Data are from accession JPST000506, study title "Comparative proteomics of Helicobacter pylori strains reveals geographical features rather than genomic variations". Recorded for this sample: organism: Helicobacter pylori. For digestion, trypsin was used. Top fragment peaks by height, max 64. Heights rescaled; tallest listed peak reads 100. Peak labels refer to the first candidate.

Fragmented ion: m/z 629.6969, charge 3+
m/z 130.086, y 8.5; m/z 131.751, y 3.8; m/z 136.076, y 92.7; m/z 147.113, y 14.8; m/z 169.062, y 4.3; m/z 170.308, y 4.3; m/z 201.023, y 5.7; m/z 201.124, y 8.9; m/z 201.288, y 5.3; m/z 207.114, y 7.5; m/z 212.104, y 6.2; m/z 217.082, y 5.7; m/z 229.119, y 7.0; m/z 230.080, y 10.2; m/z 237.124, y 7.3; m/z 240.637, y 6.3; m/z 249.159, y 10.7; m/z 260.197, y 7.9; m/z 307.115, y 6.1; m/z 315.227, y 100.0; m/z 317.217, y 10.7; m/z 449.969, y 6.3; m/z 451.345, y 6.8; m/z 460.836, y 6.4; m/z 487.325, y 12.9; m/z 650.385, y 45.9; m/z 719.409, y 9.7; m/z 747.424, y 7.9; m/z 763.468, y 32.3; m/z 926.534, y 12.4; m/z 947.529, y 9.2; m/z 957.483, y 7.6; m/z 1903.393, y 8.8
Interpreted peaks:
mz,ion
136.08,Y immonium
650.39,y6
763.47,y7
147.11,y1
487.33,y5
926.53,y8
317.22,y3
201.12,int(VE-CO)
130.09,y1-NH3
260.20,y2
747.42,b6
229.12,int(VE)
Likeliest peptide: KRVEYALTYIYGIGLK
Match probability: 99%
Alternative assignments: none
Chemical formula: C90H143N21O23
Theoretical neutral mass: 1886.0666 Da
Precursor mass error: +1.2 ppm
Backbone bonds with an ion: 8 of 15
Protein: Small ribosomal subunit protein uS13 (rpsM, P56020)
Position in protein: 13-28
Precursor neutral mass: 1886.069 Da
Order not fixed by the main ion series: K1-A6, L7-T8, G12-I13